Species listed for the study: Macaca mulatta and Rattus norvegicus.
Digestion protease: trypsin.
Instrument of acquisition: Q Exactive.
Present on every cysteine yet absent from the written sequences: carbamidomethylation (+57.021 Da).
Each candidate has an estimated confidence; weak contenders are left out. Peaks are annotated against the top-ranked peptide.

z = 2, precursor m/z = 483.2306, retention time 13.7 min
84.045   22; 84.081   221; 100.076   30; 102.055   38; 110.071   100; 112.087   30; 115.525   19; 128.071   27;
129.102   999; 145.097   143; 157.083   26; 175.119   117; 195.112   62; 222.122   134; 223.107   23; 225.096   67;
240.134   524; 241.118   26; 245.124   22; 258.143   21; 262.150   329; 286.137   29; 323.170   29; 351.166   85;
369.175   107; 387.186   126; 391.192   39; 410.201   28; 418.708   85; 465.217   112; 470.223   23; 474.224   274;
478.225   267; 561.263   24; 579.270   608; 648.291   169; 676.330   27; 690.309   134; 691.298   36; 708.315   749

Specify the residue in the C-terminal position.
Arginine, symbol R.

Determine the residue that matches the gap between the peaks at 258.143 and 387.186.
Difference 129.043, in line with glutamate (E) (residue mass 129.043).

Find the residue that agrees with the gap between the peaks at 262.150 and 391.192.
Observed difference: 129.042. Matching residue: glutamate (E). Residue mass: 129.043.

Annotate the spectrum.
{"708.32": "y6", "579.27": "y5", "240.13": "b2-H2O", "262.15": "y2", "474.22": "p-H2O^2", "478.23": "y4", "84.08": "K-NH3 immonium", "690.31": "y6-H2O", "387.19": "b3", "175.12": "y1", "369.18": "b3-H2O", "418.71": "y7^2", "391.19": "y3", "102.06": "a1", "112.09": "R-NH3 immonium", "241.12": "b2-NH3", "561.26": "y5-H2O", "470.22": "b4-H2O", "245.12": "y2-NH3", "84.05": "E-H2O immonium", "258.14": "b2"}

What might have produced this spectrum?
EKETSESR
Estimated confidence: 99%

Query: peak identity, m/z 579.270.
The peak at m/z 579.270 is assigned to y5, which represents the last 5 residues (TSESR), charge 1+.